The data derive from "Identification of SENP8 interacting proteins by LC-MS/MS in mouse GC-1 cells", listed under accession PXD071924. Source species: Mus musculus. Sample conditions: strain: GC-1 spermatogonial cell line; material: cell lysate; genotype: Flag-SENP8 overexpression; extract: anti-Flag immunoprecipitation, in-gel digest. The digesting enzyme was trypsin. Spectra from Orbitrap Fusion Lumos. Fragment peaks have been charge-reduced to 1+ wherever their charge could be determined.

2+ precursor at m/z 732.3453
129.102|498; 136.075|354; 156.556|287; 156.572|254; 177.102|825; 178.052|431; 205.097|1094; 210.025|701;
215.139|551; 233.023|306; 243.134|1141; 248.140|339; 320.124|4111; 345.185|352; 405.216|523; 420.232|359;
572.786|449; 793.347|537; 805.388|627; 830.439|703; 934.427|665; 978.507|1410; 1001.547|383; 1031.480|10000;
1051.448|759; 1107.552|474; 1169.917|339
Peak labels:
y1-18 129.102
a2 177.102
b2 205.097
b3 320.124
y3 420.232
y9^2 572.786
y6 805.388
y7 934.427
y8 1031.480
Peptide call: GFDLPEQEQC(+57.02)LK [99%]
Formula: C63H98N16O22S
Theoretical neutral mass: 1462.6762 Da
Share of listed intensity explained: 65%
Bond coverage: 6 of 11
From protein: Interferon gamma inducible protein 47 (Ifi47, Q99M59)
Measured neutral mass: 1462.676 Da